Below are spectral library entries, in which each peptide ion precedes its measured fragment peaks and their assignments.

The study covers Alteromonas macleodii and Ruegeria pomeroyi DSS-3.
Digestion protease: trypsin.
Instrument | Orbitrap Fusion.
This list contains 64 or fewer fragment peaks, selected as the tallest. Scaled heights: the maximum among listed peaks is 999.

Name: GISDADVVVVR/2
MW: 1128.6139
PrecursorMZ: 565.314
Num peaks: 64
157.061 79
158.092 36 y(1)-NH3
159.113 27
169.133 25
171.113 361 b(2)
171.149 33 int VV-CO
172.072 55
175.071 71 int SD-CO
175.119 387 y(1)
184.072 47
185.128 25
187.071 35 int DA
187.107 30 int DV-CO
199.144 62 int VV
202.082 25
203.066 211 int SD
215.102 27 int DV
222.655 29
229.093 75
240.134 32 b(3)-H2O
257.160 80 y(2)-NH3
258.144 78 b(3)
274.103 73 int SDA
274.187 107 y(2)
286.140 37 int ADV
287.171 58
288.203 30
302.098 45 int DAD
314.169 40 int DVV
331.124 42
339.166 26
355.161 35 b(4)-H2O
356.228 49 y(3)-NH3
358.208 28
371.120 50
373.178 27
373.255 205 y(3)
385.208 31 int ADVV
389.130 130 int SDAD
401.165 32 int DADV
427.277 32
444.304 50
460.204 30
470.188 32
472.324 381 y(4)
488.198 72
493.781 27
542.309 35
556.804 50 p-NH3 2+
571.392 521 y(5)
587.265 46
674.383 44
676.362 28
686.420 426 y(6)
728.384 62
757.456 488 y(7)
787.468 37
799.422 81
872.483 271 y(8)
941.505 50 y(9)-H2O
956.495 25
959.515 999 y(9)
969.511 29
974.502 27
Confidence: very high

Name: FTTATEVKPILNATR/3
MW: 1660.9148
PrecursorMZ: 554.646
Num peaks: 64
155.081 39
157.097 58
173.092 114
175.107 121
175.119 87 y(1)
176.107 394
183.149 87
185.092 162
186.091 63
197.128 61
201.123 52
203.102 152
211.144 48
213.086 53
214.155 42
215.139 306
221.128 344 a(2)
228.170 75
231.097 118
231.113 94 b(2)-H2O
232.139 85
233.164 101
243.134 236
249.123 137 b(2)
256.129 86
261.159 67
284.124 86 int ATE-H2O
302.134 52 int ATE
314.150 47
330.166 63 int TEV
332.160 262 b(3)-H2O
350.171 83 b(3)
365.218 69
385.173 98
392.737 92 y(7) 2+
403.184 80 int TATE
418.204 270
456.785 77 y(8) 2+
461.247 113 y(4)
468.208 43
533.231 250
574.331 155 y(5)
581.292 46
605.344 79
606.344 97
621.364 83 y(11) 2+
640.832 52
646.314 376
652.327 84
656.881 62 y(12) 2+
687.416 71 y(6)
689.357 44
707.406 132 y(13) 2+
722.417 39
757.930 71 y(14) 2+
759.398 241
767.341 120
784.466 999 y(7)
866.418 195
906.468 238
912.562 233 y(8)
995.463 52
1011.631 101 y(9)
1140.670 43 y(10)
Confidence: very high